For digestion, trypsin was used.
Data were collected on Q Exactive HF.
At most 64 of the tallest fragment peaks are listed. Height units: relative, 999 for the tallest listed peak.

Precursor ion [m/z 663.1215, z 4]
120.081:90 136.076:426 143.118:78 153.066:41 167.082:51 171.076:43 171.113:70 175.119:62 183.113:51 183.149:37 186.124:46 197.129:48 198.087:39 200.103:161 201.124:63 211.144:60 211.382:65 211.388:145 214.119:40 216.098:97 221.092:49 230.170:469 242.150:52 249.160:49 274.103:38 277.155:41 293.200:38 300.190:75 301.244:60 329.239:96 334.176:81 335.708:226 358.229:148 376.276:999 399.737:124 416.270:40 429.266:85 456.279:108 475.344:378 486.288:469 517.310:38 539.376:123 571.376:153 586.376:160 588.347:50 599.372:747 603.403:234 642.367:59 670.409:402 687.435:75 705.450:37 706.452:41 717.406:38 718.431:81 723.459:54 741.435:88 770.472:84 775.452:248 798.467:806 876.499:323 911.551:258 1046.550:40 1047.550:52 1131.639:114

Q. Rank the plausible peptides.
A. (+229.16)-QAGIAQLYGIAGSTNVTGDQVK(+229.16) (high, 99%)

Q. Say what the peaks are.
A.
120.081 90 ?
136.076 426 immonium Y
143.118 78 GI-28 internal
153.066 41 ?
167.082 51 ?
171.076 43 ?
171.113 70 GI internal
175.119 62 ?
183.113 51 VT-18 internal
183.149 37 ?
186.124 46 NV-28 internal
197.129 48 ?
198.087 39 TN-18 internal
200.103 161 AQ internal
201.124 63 VT internal
211.144 60 ?
211.382 65 ?
211.388 145 ?
214.119 40 NV internal
216.098 97 TN internal
221.092 49 YG internal
230.170 469 tag ion
242.150 52 QL internal
249.160 49 LY-28 internal
274.103 38 TGD internal
277.155 41 LY internal
293.200 38 ?
300.190 75 ?
301.244 60 ?
329.239 96 ?
334.176 81 LYG internal
335.708 226 ?
358.229 148 b1
376.276 999 y1
399.737 124 ?
416.270 40 ?
429.266 85 b2
456.279 108 ?
475.344 378 y2
486.288 469 b3
517.310 38 ?
539.376 123 ?
571.376 153 a4
586.376 160 y3-17
588.347 50 ?
599.372 747 b4
603.403 234 y3
642.367 59 ?
670.409 402 b5
687.435 75 ?
705.450 37 ?
706.452 41 ?
717.406 38 ?
718.431 81 y4
723.459 54 ?
741.435 88 ?
770.472 84 a6
775.452 248 y5
798.467 806 b6
876.499 323 y6
911.551 258 b7
1046.550 40 ?
1047.550 52 ?
1131.639 114 b9